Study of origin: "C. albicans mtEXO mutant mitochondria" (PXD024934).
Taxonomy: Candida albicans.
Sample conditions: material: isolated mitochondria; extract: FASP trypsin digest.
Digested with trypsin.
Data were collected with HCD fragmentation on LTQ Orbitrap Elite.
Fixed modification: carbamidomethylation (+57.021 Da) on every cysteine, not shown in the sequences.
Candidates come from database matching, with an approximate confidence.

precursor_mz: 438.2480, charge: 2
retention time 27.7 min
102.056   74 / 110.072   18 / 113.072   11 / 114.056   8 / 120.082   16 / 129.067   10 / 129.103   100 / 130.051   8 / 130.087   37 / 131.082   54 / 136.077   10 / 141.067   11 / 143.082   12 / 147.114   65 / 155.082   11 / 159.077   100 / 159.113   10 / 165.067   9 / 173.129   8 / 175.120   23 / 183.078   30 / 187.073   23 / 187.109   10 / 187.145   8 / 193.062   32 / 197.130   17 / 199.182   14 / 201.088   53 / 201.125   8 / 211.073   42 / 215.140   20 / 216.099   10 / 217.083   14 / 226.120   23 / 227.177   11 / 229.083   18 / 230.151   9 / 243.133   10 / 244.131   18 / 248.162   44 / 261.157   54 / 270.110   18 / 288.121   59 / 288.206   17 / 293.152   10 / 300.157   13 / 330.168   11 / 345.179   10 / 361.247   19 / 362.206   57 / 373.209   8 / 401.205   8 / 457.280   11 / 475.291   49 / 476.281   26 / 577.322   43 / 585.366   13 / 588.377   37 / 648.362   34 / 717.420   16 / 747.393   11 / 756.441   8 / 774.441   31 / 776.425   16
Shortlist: {"TGEILTNK": "99%"}
Molecular formula: C37H66N10O14; Theoretical neutral mass: 874.4760 Da; Matched intensity: 52%; Bond coverage: 7 of 7; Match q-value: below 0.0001; From protein: Glutathione synthetase (GSH2, Q5A359); Position in protein: 447-454; Protein's organism: Candida albicans; Measured neutral mass: 874.481 Da
Assignments:
147.114,y(1)
261.157,y(2)
362.206,y(3)
475.291,y(4)
588.377,y(5)
717.420,y(6)
774.441,y(7)
159.077,b(2)
288.121,b(3)
401.205,b(4)
129.103,y(1)-H2O
130.087,y(1)-NH3
244.131,y(2)-NH3
345.179,y(3)-NH3
457.280,y(4)-H2O
141.067,b(2)-H2O
270.110,b(3)-H2O
131.082,a(2)
373.209,a(4)
300.157,internal GEI
102.056,Imm-E